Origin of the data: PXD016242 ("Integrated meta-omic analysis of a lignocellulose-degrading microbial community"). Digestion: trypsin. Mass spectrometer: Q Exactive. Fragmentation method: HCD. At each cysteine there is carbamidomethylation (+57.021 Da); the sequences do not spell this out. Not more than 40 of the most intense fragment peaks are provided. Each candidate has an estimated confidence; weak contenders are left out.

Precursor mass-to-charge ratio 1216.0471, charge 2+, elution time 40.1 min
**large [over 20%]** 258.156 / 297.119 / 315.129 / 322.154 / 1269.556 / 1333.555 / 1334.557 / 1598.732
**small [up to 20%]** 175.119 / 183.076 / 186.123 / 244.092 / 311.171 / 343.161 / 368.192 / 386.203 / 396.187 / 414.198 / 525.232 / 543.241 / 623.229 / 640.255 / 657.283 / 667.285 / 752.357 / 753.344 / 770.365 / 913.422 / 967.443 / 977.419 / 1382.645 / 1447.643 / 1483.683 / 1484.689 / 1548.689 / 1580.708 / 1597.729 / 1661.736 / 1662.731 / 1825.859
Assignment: EANVENINTIPGSDVFYMDM[+15.9949]R
Posterior probability: 90%
Elemental formula: C103H159N27O37S2 | Share of listed intensity explained: 91% | Source protein: Succinyl-diaminopimelate desuccinylase (COPRO5265_0246, B5Y767) | Position in protein: 263-283 | Protein's organism: Coprothermobacter proteolyticus
Marked peaks:
ion	m/z
y(1)	175.119
y(2)	322.154
y(7)	977.419
y(11)	1333.555
y(11)++	667.285
y(14)	1661.736
b(3)	315.129
b(4)	414.198
b(5)	543.241
b(6)	657.283
b(7)	770.365
y(2)-CH4SO	258.156
y(7)-CH4SO	913.422
y(11)-CH4SO	1269.556
y(12)-CH4SO	1382.645
y(13)-CH4SO	1483.683
y(14)-CH4SO	1597.729
b(2)-H2O	183.076
b(3)-H2O	297.119
b(4)-H2O	396.187
b(5)-H2O	525.232
b(6)-NH3	640.255
b(7)-H2O	752.357
b(7)-NH3	753.344
b(9)-H2O	967.443
a(4)	386.203
internal EN	244.092
internal NVE	343.161
y(11) M+1	1334.557
y(13)-CH4SO M+1	1484.689
y(14)-CH4SO M+1	1598.732
y(14) M+1	1662.731